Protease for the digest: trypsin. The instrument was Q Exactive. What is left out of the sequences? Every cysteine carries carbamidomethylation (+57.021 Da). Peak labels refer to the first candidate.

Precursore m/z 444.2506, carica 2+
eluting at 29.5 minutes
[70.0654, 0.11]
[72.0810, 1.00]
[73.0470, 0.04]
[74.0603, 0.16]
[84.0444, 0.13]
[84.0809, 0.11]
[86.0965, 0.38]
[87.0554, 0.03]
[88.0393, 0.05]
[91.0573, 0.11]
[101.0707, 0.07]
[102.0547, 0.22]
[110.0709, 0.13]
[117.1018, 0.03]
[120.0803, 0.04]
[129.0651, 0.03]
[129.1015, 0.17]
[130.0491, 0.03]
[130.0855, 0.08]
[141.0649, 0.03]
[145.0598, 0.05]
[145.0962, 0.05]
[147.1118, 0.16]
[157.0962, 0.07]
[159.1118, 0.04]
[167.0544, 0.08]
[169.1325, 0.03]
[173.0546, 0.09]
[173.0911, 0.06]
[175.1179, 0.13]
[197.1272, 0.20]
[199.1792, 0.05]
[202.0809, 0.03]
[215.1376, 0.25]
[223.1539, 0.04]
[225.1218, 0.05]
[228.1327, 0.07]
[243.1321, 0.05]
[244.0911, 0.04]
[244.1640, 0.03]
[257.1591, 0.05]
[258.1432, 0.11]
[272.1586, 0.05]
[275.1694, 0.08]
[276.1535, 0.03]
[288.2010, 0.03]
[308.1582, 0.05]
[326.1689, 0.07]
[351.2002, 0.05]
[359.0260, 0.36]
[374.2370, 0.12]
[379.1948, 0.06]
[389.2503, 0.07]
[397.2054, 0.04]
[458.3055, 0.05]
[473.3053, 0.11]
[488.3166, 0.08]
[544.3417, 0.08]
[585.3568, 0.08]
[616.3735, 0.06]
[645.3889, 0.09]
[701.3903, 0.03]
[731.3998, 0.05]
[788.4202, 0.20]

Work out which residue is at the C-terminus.
Arginine (R)

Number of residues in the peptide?
Residue count: 8.

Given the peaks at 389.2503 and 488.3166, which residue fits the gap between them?
With a residue mass of 99.0684, valine (V) matches the gap of 99.0663.

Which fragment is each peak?
175.1179 [y1+] | 288.2010 [y2+] | 389.2503 [y3+] | 488.3166 [y4+] | 616.3735 [y5+] | 731.3998 [y6+] | 788.4202 [y7+] | 157.0962 [b2+] | 129.1015 [a2+] | 72.0810 [immonium V] | 74.0603 [immonium T] | 84.0444 [immonium Q-NH3] | 86.0965 [immonium L/I] | 88.0393 [immonium D] | 101.0707 [immonium Q]

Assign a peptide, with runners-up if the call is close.
VGDQVTLR
Est. probability: 99%
Looks chimeric with: ELTAVVQK [z=2] - 147.1118 [y1+] | 243.1321 [b2+] | 275.1694 [y2+] | 374.2370 [y3+] | 473.3053 [y4+] | 544.3417 [y5+] | 645.3889 [y6+]